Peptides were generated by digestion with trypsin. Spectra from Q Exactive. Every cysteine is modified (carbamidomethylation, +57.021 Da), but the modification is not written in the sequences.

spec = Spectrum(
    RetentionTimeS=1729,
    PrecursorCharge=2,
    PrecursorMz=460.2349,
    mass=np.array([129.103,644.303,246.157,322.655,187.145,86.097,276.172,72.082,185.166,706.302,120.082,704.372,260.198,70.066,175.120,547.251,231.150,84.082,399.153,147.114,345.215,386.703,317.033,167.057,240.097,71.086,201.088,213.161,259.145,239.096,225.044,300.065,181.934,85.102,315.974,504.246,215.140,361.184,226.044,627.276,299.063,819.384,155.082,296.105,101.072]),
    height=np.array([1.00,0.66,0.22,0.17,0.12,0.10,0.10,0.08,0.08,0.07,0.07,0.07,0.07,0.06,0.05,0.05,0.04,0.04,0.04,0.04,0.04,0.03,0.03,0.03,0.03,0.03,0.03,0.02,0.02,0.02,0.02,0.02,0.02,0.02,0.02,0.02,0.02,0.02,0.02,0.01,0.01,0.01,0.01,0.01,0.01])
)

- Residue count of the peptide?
  The peptide has 8 residues.

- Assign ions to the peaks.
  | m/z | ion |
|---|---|
| 175.120 | y1 +R |
| 246.157 | y2 +A |
| 361.184 | y3 +D |
| 547.251 | y5 +GE |
| 644.303 | y6 +P |
| 322.655 | y6²⁺ |
| 386.703 | y7²⁺ +K |
| 276.172 | b2 +FK |
| 627.276 | y6-NH3 |
| 259.145 | b2-NH3 |
| 155.082 | int PG |
| 399.153 | int PGED |
| 70.066 | P immonium |
| 84.082 | K-NH3 immonium |
| 120.082 | F immonium |

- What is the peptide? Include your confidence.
  FKPGEDAR
Conf.: 0.99